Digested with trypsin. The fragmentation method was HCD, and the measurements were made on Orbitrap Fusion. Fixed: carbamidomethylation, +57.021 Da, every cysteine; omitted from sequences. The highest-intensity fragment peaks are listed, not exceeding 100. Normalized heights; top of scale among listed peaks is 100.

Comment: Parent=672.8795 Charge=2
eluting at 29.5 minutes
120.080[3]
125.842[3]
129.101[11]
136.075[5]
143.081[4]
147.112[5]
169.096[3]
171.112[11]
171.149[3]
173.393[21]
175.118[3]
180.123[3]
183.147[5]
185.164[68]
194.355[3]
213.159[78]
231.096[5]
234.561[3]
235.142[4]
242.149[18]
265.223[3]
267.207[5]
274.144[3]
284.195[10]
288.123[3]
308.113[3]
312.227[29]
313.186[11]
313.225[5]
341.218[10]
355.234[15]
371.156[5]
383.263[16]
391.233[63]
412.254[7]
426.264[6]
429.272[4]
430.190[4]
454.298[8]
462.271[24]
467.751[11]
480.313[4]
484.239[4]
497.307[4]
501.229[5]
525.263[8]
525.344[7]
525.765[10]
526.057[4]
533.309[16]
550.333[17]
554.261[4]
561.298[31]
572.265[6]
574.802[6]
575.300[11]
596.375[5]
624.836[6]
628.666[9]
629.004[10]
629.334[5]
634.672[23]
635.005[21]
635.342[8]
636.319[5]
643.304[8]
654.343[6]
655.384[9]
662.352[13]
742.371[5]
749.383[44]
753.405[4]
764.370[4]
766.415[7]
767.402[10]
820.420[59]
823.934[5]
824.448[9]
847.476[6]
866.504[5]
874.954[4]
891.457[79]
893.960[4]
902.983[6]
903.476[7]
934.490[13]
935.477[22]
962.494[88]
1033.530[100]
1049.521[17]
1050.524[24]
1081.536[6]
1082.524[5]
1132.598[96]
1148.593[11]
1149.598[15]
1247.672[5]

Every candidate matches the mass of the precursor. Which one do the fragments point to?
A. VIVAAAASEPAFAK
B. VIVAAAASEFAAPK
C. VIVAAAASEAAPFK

Answer: C
The matched b and y ions number 15 for A, 15 for B and 17 for C.

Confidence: 99%
Peak identities: 1033.53 (y11), 1132.60 (y12), 962.49 (y10), 891.46 (y9), 213.16 (b2), 185.16 (a2), 391.23 (y3), 820.42 (y8), 749.38 (y7), 312.23 (b3), 462.27 (y4), 242.15 (int(VAA)), 383.26 (b4), 533.31 (y5), 355.23 (int(IVAA)), 662.35 (y6), 313.19 (int(VAAA)), 129.10 (y1-H2O), 171.11 (int(VA)), 284.20 (int(IVA)), 454.30 (b5), 525.34 (b6), 147.11 (y1), 596.38 (b7), 143.08 (int(AA)), 169.10 (int(AP)), 120.08 (immonium F)